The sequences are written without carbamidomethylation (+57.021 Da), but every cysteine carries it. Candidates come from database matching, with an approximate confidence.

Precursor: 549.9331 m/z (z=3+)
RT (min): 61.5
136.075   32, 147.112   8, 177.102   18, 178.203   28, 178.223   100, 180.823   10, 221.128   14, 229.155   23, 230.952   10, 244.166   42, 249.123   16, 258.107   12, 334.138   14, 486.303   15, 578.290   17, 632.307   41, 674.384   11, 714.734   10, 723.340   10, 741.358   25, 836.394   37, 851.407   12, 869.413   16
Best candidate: K[+114.0429]TFSYAGFEMQPK
Chance of being right: 0.99
Formula: C75H110N18O22S
Intensity explained: 55%
Backbone bonds with an ion: 7 of 12
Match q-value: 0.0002
Observed mass: 1646.777 Da
Identified fragments:
147.112	y(1)
244.166	y(2)
632.307	y(5)
836.394	y(7)
578.290	b(4)
741.358	b(5)
869.413	b(7)
723.340	b(5)-H2O
851.407	b(7)-H2O
221.128	internal TF-CO
249.123	internal TF
334.138	internal GFE
136.075	imm. Y

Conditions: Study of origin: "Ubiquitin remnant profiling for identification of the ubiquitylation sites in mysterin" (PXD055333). Sample from Homo sapiens. Conditions of this sample: strain: HEK293T; material: cells; genotype: mysterin RING finger mutant (H4014N) overexpression; extract: K-ε-GG ubiquitin remnant peptide enrichment. Protease: trypsin. Precursors were fragmented using HCD; instrument: Orbitrap Fusion Lumos.